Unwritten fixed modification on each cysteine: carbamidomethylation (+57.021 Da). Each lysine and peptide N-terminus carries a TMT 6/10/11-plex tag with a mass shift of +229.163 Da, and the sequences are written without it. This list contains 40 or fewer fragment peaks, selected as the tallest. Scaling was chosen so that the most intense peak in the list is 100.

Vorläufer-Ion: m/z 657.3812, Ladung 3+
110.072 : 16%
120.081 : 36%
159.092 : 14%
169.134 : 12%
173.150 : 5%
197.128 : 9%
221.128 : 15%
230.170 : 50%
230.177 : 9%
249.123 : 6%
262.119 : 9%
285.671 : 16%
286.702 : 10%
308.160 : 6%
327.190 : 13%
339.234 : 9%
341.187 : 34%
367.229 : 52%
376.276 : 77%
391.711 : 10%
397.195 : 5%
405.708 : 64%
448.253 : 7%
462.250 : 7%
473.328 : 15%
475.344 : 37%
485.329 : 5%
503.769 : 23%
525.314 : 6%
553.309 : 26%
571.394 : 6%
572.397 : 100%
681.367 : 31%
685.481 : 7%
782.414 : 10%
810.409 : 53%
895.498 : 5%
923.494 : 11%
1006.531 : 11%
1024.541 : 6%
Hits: {"HWQEITFNLPVK": 0.99}
PTMs: only the fixed ones; Monoisotopic mass: 1969.1191 Da; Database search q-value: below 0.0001; Protein: Dolichyl pyrophosphate Man9GlcNAc2 alpha-1,3-glucosyltransferase (ALG6, Q9Y672); Residues: 43-54; Species: Homo sapiens
Assigned peaks:
y1 376.276
y2 475.344
y3 572.397
y3²⁺ 286.702
y4 685.481
b1 367.229
b2 553.309
b3 681.367
b3²⁺ 341.187
b4 810.409
b4²⁺ 405.708
b5 923.494
b5²⁺ 462.250
b6 1024.541
b4-NH3²⁺ 397.195
b6-H2O 1006.531
b6-H2O²⁺ 503.769
a1 339.234
a2 525.314
a4 782.414
a5 895.498
internal PV-CO 169.134
internal PV 197.128
internal TF-CO 221.128
internal TF 249.123
internal FN 262.119
H immonium 110.072
F immonium 120.081
W immonium 159.092
tag ion 230.170

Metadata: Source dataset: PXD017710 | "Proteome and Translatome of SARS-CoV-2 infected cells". The sample originates from Homo sapiens. Sample conditions: run type: fraction series; material: cells; fraction: 7. Digestion: trypsin. The spectra come from Q Exactive HF, and fragmentation was by HCD.